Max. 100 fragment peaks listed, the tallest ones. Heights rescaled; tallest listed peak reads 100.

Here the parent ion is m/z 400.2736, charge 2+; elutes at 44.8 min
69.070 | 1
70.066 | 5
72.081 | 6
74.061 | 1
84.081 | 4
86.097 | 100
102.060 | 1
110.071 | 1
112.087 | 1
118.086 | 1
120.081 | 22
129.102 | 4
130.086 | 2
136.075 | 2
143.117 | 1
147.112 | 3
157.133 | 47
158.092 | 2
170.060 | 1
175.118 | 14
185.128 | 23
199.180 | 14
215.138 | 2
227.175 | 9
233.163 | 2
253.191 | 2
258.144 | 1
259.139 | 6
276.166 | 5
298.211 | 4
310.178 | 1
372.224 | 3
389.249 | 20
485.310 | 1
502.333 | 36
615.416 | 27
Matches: {"ALILLTR": 0.99}
Modified residues: none; Theoretical neutral mass: 798.5327 Da; Share of listed intensity explained: 83%; Bond coverage: 5 of 6; From protein: UDENN domain-containing protein (PHATRDRAFT_42592, B7FNV0); Location: 230-236; Species: Phaeodactylum tricornutum; Order not fixed by the main ion series: A1-L2
Peak identities: 86.097: immonium L/I | 157.133: a2 | 502.333: y4 | 615.416: y5 | 185.128: b2 | 389.249: y3 | 175.118: y1 | 199.180: internal LI-CO | 227.175: internal LI | 259.139: y2-NH3 | 276.166: y2 | 298.211: b3 | 372.224: y3-NH3 | 215.138: internal LT | 158.092: y1-NH3 | 485.310: y4-NH3 | 112.087: immonium R-NH3 | 74.061: immonium T

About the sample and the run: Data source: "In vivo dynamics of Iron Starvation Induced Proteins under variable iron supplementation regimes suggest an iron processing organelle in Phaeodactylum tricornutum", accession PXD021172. Sample source (organism): Phaeodactylum tricornutum. The sample: material: cells. The proteins had been digested by trypsin. Instrument: Q Exactive Plus.